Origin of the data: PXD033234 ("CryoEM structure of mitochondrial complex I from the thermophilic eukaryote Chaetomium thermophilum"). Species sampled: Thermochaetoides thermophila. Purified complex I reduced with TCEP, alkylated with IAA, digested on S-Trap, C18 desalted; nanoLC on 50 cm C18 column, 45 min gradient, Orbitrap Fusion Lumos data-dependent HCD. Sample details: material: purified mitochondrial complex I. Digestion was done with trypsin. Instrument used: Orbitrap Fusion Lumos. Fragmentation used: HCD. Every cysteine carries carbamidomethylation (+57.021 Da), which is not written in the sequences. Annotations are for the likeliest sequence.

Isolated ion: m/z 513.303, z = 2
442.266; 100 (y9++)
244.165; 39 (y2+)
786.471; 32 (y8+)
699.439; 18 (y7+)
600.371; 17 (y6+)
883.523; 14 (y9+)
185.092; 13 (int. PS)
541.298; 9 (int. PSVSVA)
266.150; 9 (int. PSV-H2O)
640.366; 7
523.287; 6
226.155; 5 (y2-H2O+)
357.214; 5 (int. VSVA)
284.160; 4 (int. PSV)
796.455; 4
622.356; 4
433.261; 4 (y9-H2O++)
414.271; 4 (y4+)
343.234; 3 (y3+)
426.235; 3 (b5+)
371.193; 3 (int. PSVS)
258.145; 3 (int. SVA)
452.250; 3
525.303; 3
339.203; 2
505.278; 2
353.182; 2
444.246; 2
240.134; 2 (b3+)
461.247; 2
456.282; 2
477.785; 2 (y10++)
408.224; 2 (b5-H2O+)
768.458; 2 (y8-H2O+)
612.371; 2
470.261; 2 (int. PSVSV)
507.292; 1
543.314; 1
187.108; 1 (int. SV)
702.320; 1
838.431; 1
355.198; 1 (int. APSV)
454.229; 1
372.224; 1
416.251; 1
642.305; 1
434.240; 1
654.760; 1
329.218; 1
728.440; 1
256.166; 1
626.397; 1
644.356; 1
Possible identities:
1) AAPSVSVAVPK, probability 99%
PTMs: none
Chemical formula: C46H80N12O14
Share of listed intensity explained: 84%
Protein match: Glycosyltransferase family 32 protein (CTHT_0036390, G0S7C8)
Residues: 57-67
Species: Chaetomium thermophilum
Measured neutral mass: 1024.591 Da